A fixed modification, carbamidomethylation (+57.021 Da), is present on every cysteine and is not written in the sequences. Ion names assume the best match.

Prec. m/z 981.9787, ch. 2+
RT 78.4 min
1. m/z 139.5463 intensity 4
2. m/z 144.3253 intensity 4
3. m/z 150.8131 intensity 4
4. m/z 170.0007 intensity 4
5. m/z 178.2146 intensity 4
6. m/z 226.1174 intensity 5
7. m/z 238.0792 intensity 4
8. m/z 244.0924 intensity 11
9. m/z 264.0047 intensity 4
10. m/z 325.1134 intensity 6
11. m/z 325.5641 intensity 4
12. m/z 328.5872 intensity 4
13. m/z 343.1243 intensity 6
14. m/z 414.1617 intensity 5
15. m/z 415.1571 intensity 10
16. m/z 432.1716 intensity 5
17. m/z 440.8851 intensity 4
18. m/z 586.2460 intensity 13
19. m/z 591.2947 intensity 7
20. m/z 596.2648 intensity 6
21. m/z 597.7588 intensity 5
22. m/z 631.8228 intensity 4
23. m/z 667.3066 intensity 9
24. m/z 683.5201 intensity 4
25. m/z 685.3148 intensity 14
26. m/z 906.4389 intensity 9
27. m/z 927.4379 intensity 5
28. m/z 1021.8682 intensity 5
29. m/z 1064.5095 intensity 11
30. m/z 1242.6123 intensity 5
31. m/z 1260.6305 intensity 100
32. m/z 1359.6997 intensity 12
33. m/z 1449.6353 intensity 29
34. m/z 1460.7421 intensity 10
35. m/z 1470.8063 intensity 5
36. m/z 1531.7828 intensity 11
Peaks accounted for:
b(4)-H2O: 343.1243
b(5)-H2O: 414.1617
b(5): 432.1716
b(7)-H2O: 586.2460
y(5): 591.2947
b(8)-H2O: 685.3148
y(8): 906.4389
y(10): 1064.5095
y(12)-H2O: 1242.6123
y(12): 1260.6305
y(13): 1359.6997
y(14): 1460.7421
y(15): 1531.7828
Best candidate: GDSTAATVPVSASLDDSELK, 0.90
Chemical formula: C81H135N21O35
Calculated monoisotopic mass: 1961.9429 Da
Error: -0.0 ppm
Intensity explained: 59%
Cleavages seen: 7 of 19
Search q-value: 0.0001
Source protein: Vesicle-associated membrane protein-associated protein A (VAPA, A0A671VT40)
Protein positions: 149-168
Taxon: Sparus aurata
Precursor neutral mass: 1961.943 Da
Order not shown by the fragments: G1-A5, P9-V10, S11-A12, S13-D15, D16-K20

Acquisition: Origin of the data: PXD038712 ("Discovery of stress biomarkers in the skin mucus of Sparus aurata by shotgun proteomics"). This sample is of Sparus aurata origin. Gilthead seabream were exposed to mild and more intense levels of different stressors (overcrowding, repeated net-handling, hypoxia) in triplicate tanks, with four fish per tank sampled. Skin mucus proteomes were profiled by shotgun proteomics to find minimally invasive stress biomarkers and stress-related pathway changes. Proteins were cut into peptides with trypsin. Measured on Q Exactive.